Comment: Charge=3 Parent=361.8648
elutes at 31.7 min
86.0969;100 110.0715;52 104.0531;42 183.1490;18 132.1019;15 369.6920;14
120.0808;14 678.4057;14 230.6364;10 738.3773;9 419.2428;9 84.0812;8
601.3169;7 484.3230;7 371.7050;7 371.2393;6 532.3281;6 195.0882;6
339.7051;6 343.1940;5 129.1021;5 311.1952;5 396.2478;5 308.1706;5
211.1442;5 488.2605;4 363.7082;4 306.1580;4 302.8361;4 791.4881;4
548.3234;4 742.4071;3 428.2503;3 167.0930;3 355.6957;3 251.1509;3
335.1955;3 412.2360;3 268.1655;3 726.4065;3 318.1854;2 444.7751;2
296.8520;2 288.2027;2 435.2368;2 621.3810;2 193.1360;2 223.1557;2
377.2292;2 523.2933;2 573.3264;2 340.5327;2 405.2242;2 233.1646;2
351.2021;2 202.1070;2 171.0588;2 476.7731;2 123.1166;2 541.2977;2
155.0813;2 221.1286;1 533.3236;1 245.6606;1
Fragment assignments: 132.10 is y(1)+ +L, 288.20 is y(2)+ +R, 435.24 is y(3)+ +M(ox), 548.32 is y(4)+ +I, 343.19 is y(5)++ +H, 742.41 is y(6)+ +G, 371.71 is y(6)++, 428.25 is y(7)++ +L, 476.77 is y(8)++ +P, 318.19 is y(8)+++, 371.24 is y(3)-CH4SO+, 484.32 is y(4)-CH4SO+, 621.38 is y(5)-CH4SO+, 311.20 is y(5)-CH4SO++, 678.41 is y(6)-CH4SO+, 339.71 is y(6)-CH4SO++, 791.49 is y(7)-CH4SO+, 396.25 is y(7)-CH4SO++, 444.78 is y(8)-CH4SO++, 340.53 is prec-CH4SO+++, 167.09 is internal GH-CO, 183.15 is internal PL-CO, 195.09 is internal GH, 211.14 is internal PL, 223.16 is internal HI-CO, 251.15 is internal HI, 268.17 is internal PLG, 308.17 is internal LGH, 405.22 is internal PLGH, 86.10 is imm L/I, 104.05 is imm M, 110.07 is imm H
Interpretation: MPLGHIM(ox)RL
Estimated confidence: 0.85
Competing matches: M(ox)PLGHIMRL [0.10]; MPLGH(ox)IMRL [0.05]
The fragments leave the site open.
Mods: oxidation on M7
Mass error: -0.3 ppm
Cleavages seen: 8 of 8
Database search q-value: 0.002
Protein: Prolyl hydroxylase EGLN3 (EGLN3, Q9H6Z9)
Position in protein: 1-9
Organism: Homo sapiens
Precursor neutral mass: 1082.573 Da

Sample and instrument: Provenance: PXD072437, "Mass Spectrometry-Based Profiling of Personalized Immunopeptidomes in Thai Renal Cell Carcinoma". Organism of origin: Homo sapiens. No protease was used to prepare these peptides. Instrument = Q Exactive HF.